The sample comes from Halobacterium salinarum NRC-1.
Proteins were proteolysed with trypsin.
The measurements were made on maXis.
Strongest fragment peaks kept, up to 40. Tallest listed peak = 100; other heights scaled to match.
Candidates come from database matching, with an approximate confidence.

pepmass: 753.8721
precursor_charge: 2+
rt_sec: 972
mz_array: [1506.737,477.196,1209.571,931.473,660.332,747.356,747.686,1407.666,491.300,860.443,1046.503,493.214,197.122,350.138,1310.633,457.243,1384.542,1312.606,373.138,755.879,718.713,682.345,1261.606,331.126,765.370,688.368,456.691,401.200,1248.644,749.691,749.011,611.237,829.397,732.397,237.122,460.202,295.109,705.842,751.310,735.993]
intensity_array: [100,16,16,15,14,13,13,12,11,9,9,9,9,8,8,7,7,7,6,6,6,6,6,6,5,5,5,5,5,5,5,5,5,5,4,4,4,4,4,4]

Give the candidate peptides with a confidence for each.
- VPTYDALSGELDAR [high, 99%]

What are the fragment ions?
660.33 y6, 747.36 y7, 860.44 y8, 931.47 y9, 1046.50 y10, 1209.57 y11, 1310.63 y12, 1407.67 y13, 1261.61 b12, 457.24 y4-NH3, 829.40 b8-H2O, 1506.74 parent, 477.20 internal PTYD